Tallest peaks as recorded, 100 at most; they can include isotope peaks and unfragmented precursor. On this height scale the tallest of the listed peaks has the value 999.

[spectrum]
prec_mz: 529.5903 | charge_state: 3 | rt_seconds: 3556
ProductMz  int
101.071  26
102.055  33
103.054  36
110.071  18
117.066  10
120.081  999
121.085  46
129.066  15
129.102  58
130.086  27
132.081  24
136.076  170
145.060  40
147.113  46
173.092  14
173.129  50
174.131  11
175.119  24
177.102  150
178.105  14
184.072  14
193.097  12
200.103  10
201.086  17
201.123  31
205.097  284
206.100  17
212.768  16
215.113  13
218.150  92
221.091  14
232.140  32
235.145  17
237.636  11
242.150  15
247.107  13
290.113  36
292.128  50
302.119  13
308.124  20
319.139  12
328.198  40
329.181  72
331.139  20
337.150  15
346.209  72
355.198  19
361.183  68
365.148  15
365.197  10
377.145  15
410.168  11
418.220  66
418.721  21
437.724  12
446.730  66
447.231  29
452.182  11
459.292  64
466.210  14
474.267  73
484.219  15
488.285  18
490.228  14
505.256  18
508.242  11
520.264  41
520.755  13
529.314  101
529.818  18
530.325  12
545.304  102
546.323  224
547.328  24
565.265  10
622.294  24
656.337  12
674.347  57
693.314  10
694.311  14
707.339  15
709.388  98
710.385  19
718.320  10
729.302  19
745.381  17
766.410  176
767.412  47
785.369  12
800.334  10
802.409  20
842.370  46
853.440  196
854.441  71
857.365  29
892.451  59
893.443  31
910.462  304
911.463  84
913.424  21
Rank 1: IGGHGAEYGAEALE[Carbamidomethyl]R
ID confidence: long shot, 35%
Also possible: anything else (likely, 65%)
Interpreted peaks: immonium E 102.055, immonium H 110.071, immonium Y 136.076, y1 175.119, y3++ 237.636, y2 361.183, b4 365.197, y3 474.267, y4 545.304, b7 622.294, y5-H2O 656.337, y5 674.347, y6 745.381, b8 785.369, y7 802.409, b9 842.370, b10 913.424

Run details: In terms of species, the sample is from Mus musculus. Experimental condition: genotype: wild type; material: lung; extract: integral membrane fraction (carbonate-extracted); time: adult. Proteins were cut into peptides with trypsin.